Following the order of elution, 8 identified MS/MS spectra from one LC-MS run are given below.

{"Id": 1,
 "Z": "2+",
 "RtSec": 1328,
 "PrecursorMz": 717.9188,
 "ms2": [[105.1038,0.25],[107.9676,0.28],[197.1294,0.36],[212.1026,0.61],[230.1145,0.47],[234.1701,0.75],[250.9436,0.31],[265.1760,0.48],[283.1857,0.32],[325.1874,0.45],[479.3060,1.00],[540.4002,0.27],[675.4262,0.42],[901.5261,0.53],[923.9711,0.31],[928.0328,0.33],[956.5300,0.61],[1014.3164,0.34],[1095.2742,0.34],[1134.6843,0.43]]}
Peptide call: ASAAPK[+8.0142]PEPVPVQK[+8.0142]
Confidence: high
Share of listed intensity explained: 72%
Precursor neutral mass: 1433.823 Da
Residues the ladder does not order: A1-A3, P5-K6, P7-E8, P9-V10, P11-V12, Q13-K14
Identified fragments: 197.1294 int. PV, 212.1026 b3-H2O, 230.1145 b3, 234.1701 int. PK[+8.0142], 265.1760 y2-H2O, 283.1857 y2, 325.1874 int. PVQ, 479.3060 y4, 675.4262 y6, 901.5261 y8, 956.5300 b10, 1134.6843 y10

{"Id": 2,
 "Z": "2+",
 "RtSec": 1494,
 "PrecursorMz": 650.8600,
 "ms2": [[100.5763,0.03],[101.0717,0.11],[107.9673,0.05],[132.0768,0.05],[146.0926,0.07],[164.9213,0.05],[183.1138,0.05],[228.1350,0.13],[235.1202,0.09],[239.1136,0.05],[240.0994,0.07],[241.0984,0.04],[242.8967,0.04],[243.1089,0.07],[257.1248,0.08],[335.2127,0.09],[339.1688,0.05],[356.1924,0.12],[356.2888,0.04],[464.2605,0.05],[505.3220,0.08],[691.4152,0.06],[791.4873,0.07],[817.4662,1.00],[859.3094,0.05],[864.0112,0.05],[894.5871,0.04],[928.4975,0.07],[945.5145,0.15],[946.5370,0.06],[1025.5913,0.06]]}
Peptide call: LNQQPSQGLGPR[+6.0201]
Confidence: high
Share of listed intensity explained: 66%
Precursor neutral mass: 1299.705 Da
Residues the ladder does not order: L1-N2, P5-Q7, G8-L9, G10-R12
Identified fragments: 101.0717 immonium Q, 228.1350 b2, 243.1089 int. NQ, 257.1248 int. QQ, 335.2127 y3, 339.1688 b3-NH3, 356.1924 b3, 464.2605 y9-H2O++, 505.3220 y5, 817.4662 y8, 928.4975 y9-NH3, 945.5145 y9

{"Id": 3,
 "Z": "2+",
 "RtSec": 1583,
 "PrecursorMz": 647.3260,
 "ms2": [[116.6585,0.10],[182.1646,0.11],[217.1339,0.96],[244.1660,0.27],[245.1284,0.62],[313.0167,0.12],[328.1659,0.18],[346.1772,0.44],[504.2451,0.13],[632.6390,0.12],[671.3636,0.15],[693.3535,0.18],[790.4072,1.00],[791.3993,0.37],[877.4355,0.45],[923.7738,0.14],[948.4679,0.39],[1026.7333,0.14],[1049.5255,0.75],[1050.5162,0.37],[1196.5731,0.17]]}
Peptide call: PFTASPASSTTAR
Confidence: very high
Share of listed intensity explained: 74%
Precursor neutral mass: 1292.637 Da
Residues the ladder does not order: A7-R13
Identified fragments: 217.1339 a2, 245.1284 b2, 328.1659 b3-H2O, 346.1772 b3, 504.2451 b5, 693.3535 y7, 790.4072 y8, 877.4355 y9, 948.4679 y10, 1049.5255 y11, 1196.5731 y12

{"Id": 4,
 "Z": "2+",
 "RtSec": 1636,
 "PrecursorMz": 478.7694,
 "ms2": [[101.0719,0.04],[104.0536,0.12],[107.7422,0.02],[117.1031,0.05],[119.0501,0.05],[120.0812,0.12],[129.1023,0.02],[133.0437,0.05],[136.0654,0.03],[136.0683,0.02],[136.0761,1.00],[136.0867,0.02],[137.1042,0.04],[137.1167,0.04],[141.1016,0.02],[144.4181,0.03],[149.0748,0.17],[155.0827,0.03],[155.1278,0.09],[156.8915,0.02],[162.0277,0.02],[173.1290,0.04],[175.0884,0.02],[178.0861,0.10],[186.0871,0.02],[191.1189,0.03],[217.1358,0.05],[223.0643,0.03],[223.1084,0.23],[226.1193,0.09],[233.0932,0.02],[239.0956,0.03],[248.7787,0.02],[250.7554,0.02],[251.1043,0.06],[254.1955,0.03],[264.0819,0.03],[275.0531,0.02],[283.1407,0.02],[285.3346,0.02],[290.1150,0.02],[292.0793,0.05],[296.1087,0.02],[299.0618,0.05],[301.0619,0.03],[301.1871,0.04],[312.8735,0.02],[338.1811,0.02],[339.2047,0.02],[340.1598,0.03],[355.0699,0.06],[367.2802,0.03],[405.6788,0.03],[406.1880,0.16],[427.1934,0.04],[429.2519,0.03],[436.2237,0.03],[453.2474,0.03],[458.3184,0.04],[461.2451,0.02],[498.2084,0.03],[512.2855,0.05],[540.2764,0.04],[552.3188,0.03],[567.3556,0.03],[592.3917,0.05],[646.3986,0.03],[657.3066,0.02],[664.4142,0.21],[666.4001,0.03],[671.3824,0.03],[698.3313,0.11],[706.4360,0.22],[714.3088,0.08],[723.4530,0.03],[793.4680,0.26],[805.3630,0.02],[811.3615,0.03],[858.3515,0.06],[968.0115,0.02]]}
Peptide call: YSGGPQIVK[+8.0142]
Confidence: very high
Share of listed intensity explained: 43%
Precursor neutral mass: 955.524 Da
Residues the ladder does not order: P5-Q6
Identified fragments: 101.0719 immonium Q, 136.0761 immonium Y, 137.1167 y1-H2O, 155.1278 y1, 223.1084 a2, 233.0932 b2-H2O, 251.1043 b2, 254.1955 y2, 283.1407 int. GPQ, 290.1150 b3-H2O, 339.2047 int. PQI, 340.1598 int. GGPQ, 367.2802 y3, 592.3917 y5, 706.4360 y7, 793.4680 y8

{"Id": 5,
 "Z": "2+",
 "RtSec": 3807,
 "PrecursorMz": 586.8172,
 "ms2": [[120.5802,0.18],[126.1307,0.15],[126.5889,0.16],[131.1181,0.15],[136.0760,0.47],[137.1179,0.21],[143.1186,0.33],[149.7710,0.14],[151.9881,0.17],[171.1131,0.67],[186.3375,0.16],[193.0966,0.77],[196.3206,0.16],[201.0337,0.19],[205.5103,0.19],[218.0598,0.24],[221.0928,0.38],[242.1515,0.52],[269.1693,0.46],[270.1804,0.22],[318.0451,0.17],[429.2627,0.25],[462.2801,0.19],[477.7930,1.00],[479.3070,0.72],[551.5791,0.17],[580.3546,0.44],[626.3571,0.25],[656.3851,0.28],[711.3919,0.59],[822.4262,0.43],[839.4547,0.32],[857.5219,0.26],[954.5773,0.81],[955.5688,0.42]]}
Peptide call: GYIQMTPLNK[+8.0142]
Confidence: very high
Share of listed intensity explained: 41%
Precursor neutral mass: 1171.620 Da
Residues the ladder does not order: G1-Y2, P7-L8, N9-K10
Identified fragments: 136.0760 immonium Y, 137.1179 y1-H2O, 193.0966 a2, 221.0928 b2, 269.1693 y2, 462.2801 y4-NH3, 479.3070 y4, 580.3546 y5, 711.3919 y6, 822.4262 y7-NH3, 839.4547 y7

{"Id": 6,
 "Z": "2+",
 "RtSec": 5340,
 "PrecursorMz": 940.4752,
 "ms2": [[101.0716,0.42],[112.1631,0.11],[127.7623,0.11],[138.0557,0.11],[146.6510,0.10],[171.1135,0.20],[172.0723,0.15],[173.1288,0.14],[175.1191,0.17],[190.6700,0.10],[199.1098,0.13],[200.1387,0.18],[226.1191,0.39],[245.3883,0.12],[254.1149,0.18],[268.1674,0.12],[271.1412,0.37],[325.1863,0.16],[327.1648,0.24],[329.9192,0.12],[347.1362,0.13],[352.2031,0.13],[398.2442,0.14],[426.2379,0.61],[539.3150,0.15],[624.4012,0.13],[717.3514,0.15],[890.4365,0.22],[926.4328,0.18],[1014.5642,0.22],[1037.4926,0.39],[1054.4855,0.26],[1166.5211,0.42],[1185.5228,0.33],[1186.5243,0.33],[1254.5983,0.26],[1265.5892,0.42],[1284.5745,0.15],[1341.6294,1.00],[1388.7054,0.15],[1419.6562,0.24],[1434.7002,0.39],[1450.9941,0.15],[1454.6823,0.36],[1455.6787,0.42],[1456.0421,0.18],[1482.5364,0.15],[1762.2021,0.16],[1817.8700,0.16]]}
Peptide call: TPQVIGVMQSQNSSAGNR[+6.0201]
Confidence: high
Share of listed intensity explained: 45%
Precursor neutral mass: 1878.936 Da
Residues the ladder does not order: T1-P2, S10-A15, G16-R18
Identified fragments: 101.0716 immonium Q, 171.1135 a2, 199.1098 b2, 325.1863 int. PQV, 327.1648 b3, 347.1362 int. MQS, 352.2031 y3, 426.2379 b4, 539.3150 b5, 926.4328 y9, 1054.4855 y10, 1185.5228 y11, 1186.5243 y11 isotope, 1284.5745 y12, 1341.6294 y13, 1454.6823 y14, 1455.6787 y14 isotope

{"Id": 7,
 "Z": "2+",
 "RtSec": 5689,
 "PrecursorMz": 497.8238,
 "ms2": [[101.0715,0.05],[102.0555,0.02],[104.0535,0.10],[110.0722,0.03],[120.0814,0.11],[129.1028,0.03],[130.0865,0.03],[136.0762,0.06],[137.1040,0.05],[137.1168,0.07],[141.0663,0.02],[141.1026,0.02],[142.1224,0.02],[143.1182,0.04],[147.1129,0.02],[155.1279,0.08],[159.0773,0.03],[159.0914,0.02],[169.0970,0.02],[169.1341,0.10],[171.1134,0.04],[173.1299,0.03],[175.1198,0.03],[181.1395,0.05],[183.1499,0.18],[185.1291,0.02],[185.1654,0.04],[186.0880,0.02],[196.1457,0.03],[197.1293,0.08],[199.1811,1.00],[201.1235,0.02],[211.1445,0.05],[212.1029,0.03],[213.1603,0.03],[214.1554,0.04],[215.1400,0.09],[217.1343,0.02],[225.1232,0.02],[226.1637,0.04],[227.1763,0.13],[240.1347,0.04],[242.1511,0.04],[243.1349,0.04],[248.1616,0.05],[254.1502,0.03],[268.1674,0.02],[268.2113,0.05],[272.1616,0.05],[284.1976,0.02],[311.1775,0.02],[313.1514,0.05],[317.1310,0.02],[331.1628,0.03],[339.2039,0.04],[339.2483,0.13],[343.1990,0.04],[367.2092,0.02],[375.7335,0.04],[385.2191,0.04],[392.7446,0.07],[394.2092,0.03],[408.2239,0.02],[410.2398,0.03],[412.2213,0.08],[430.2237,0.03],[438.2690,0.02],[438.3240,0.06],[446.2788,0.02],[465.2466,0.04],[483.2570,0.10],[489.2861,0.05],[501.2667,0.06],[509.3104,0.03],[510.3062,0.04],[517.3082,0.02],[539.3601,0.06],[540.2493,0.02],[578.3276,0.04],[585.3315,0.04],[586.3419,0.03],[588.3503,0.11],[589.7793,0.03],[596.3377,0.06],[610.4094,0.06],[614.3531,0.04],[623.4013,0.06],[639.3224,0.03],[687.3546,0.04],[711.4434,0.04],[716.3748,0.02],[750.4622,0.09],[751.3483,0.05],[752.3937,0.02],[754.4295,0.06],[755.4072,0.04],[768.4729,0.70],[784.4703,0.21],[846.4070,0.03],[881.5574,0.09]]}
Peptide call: LIGTATVALK[+8.0142]
Confidence: very high
Share of listed intensity explained: 47%
Precursor neutral mass: 993.633 Da
Residues the ladder does not order: none
Identified fragments: 137.1168 y1-H2O, 141.0663 int. GT-H2O, 143.1182 int. IG-CO, 155.1279 y1, 159.0773 int. GT, 171.1134 int. IG, 173.1299 int. TV-CO, 185.1291 int. AL, 199.1811 a2, 201.1235 int. TV, 227.1763 b2, 254.1502 int. IGT-H2O, 268.2113 y2, 272.1616 int. IGT, 284.1976 b3, 331.1628 int. GTAT, 339.2483 y3, 343.1990 int. IGTA, 375.7335 y8-H2O++, 438.2690 b5-H2O, 438.3240 y4, 539.3601 y5, 610.4094 y6, 711.4434 y7, 750.4622 y8-H2O, 768.4729 y8, 881.5574 y9

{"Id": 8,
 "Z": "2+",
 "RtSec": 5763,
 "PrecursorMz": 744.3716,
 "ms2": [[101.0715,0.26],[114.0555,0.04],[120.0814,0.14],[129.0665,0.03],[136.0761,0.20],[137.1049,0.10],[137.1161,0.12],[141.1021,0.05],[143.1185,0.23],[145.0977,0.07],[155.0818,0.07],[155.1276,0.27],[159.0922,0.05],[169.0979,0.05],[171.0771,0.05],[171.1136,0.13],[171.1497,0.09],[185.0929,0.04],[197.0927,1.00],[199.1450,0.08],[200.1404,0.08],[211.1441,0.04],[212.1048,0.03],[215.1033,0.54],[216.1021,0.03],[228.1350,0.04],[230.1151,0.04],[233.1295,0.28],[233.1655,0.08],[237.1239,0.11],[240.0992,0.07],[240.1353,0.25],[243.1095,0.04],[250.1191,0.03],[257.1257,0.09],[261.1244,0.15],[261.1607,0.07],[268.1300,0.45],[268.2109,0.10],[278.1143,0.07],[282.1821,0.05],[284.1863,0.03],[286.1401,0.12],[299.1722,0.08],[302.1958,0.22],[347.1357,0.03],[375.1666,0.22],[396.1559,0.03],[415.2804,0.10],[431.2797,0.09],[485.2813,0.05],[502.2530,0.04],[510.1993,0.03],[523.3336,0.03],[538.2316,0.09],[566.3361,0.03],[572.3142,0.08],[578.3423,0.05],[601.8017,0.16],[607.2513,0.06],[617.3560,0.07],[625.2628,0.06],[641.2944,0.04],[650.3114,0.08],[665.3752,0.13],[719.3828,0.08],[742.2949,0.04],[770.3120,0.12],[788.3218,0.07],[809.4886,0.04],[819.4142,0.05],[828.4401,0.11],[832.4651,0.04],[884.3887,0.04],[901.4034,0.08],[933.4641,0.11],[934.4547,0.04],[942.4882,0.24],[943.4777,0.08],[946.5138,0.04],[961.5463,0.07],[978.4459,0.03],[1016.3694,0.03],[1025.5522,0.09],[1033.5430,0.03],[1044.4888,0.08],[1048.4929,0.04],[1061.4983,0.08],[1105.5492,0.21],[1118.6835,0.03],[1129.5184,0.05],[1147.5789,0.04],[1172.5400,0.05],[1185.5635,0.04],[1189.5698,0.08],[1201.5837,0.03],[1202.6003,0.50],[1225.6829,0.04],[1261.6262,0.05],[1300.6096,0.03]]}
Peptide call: GLQQQNSDWYLK[+8.0142]
Confidence: very high
Share of listed intensity explained: 21%
Precursor neutral mass: 1486.729 Da
Residues the ladder does not order: G1-L2, S7-D8
Identified fragments: 101.0715 immonium Q, 136.0761 immonium Y, 137.1161 y1-H2O, 143.1185 a2, 155.1276 y1, 159.0922 immonium W, 171.1136 b2, 268.2109 y2, 299.1722 b3, 431.2797 y3, 617.3560 y4, 650.3114 y10-H2O++, 819.4142 y6, 933.4641 y7, 1044.4888 y8-NH3, 1061.4983 y8, 1172.5400 y9-NH3, 1189.5698 y9, 1300.6096 y10-NH3

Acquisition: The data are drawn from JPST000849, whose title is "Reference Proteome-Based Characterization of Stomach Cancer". The sample was taken from Homo sapiens. Conditions of this sample: strain: MKN-74; material: cells; health: stomach cancer; fraction: fraction 7. Enzyme used for proteolysis: trypsin. Fragmentation by HCD; spectra measured on Q Exactive.